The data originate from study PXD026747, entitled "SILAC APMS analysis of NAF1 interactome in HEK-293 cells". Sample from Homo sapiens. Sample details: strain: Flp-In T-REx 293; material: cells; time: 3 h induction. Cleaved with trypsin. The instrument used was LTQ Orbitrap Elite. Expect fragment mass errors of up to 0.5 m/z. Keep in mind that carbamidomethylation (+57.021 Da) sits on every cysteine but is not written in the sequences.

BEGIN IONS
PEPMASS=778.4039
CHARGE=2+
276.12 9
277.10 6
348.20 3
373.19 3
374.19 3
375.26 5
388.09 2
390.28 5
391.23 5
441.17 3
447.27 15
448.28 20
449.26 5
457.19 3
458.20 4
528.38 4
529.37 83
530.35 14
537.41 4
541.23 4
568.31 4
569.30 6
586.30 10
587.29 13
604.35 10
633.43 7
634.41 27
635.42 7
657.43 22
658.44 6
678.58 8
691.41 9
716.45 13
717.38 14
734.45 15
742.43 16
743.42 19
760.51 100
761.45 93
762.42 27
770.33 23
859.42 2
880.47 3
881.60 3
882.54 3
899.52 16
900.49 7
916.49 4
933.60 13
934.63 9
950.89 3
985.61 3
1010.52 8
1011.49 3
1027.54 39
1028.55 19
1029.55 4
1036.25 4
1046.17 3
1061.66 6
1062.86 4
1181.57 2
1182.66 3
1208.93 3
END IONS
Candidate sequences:
* FAEFQYLQPGPPR[Label:13C(6)] (prob. 0.99)
Modifications: a heavy SILAC label on R13; Theoretical neutral mass: 1554.7926 Da; Precursor error: +0.4 ppm; Matched intensity: 32%; Protein: Cell cycle and apoptosis regulator protein 2 (CCAR2, Q8N163); Position in protein: 405-417; Organism: Homo sapiens
Peak annotations:
- b3, 348.20
- y3, 375.26
- y5, 529.37
- y5+i, 530.35
- y6, 657.43
- y6+i, 658.44
- b7, 899.52
- b7+i, 900.49
- y8-17, 916.49
- y8, 933.60
- y8+i, 934.63
- b8-17, 1010.52
- b8-17+i, 1011.49
- b8, 1027.54
- b8+i, 1028.55
- y9, 1061.66
- y9+i, 1062.86
- b10, 1181.57